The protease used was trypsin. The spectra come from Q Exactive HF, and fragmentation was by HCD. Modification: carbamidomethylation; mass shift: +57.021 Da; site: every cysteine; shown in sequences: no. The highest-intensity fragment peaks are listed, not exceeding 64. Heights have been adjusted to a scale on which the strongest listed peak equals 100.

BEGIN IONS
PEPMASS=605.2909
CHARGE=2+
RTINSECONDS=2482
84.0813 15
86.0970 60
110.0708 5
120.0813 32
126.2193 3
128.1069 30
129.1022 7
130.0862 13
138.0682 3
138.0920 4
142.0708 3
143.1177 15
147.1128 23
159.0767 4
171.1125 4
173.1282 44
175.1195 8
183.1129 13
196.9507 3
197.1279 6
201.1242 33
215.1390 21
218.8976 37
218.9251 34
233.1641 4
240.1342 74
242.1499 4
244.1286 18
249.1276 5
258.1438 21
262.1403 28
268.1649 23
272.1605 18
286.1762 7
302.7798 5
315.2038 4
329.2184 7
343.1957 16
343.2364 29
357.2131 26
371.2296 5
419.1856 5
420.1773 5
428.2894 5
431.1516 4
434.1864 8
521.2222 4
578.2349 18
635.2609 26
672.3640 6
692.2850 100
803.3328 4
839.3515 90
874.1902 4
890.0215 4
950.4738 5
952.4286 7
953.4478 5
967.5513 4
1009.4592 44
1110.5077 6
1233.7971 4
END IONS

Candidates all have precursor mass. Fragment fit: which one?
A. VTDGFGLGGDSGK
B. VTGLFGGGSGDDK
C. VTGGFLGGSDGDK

(B)
b and y ions that find a matching peak: 4 for A, 15 for B and 11 for C.

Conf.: 99%
Annotation: 84.0813 is Imm-K-NH3; 86.0970 is Imm-L/I; 120.0813 is Imm-F; 129.1022 is y1-H2O; 130.0862 is y1-NH3; 143.1177 is int GL-CO; 147.1128 is y1; 159.0767 is int TG; 171.1125 is int GL; 173.1282 is a2; 183.1129 is b2-H2O; 201.1242 is b2; 240.1342 is b3-H2O; 244.1286 is y2-H2O; 258.1438 is b3; 262.1403 is y2; 272.1605 is int TGL; 343.2364 is a4; 371.2296 is b4; 420.1773 is y9 2+; 434.1864 is y4; 521.2222 is y5; 578.2349 is y6; 635.2609 is y7; 692.2850 is y8; 839.3515 is y9; 952.4286 is y10; 1009.4592 is y11; 1110.5077 is y12